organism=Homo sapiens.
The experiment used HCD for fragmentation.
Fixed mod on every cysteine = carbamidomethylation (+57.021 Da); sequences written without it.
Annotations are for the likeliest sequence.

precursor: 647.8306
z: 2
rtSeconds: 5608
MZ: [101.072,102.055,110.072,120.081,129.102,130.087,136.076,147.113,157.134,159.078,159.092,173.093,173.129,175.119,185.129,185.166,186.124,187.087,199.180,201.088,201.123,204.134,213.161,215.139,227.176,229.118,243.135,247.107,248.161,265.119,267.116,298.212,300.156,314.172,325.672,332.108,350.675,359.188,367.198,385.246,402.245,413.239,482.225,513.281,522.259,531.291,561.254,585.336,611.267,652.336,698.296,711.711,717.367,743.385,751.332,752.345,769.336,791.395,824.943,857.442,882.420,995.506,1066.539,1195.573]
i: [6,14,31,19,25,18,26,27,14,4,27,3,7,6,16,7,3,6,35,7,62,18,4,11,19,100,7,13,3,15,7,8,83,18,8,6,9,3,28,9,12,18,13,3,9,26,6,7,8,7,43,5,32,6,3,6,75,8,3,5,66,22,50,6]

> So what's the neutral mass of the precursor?
1293.647 Da, which is the difference m/z − 1.00728 multiplied by 2.

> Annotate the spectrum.
147.113 is y1 +K | 204.134 is y2 +G | 367.198 is y3 +Y | 482.225 is y4 +D | 611.267 is y5 +E | 698.296 is y6 +S | 769.336 is y7 +A | 882.420 is y8 +L | 995.506 is y9 +L | 1066.539 is y10 +A | 1195.573 is y11 +E | 229.118 is b2 +VE | 300.156 is b3 +A | 413.239 is b4 +L | 129.102 is y1-H2O | 130.087 is y1-NH3 | 186.124 is y2-H2O | 751.332 is y7-H2O | 201.123 is a2 | 385.246 is a4 | 157.134 is internal AL-CO | 159.078 is internal AS | 173.093 is internal EA-CO | 185.129 is internal AL | 199.180 is internal LL-CO | 201.088 is internal EA | 227.176 is internal LL | 298.212 is internal ALL | 314.172 is internal EAL | 332.108 is internal SED | 102.055 is imm(E) | 136.076 is imm(Y)

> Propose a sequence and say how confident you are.
VEALLASEDYGK
Probability: 0.99

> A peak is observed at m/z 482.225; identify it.
Identity of m/z 482.225: y4 - the last 4 residues (DYGK), charge 1+.

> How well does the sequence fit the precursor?
m/z calculated: 647.8299. Resulting error: +1.1 ppm.

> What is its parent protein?
Spectrin alpha chain, non-erythrocytic 1 (SPTAN1, Q13813), residues 1677 to 1688.

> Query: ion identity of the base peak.
The peak at m/z 229.118 belongs to b2, i.e. the first 2 residues (VE), charge 1+.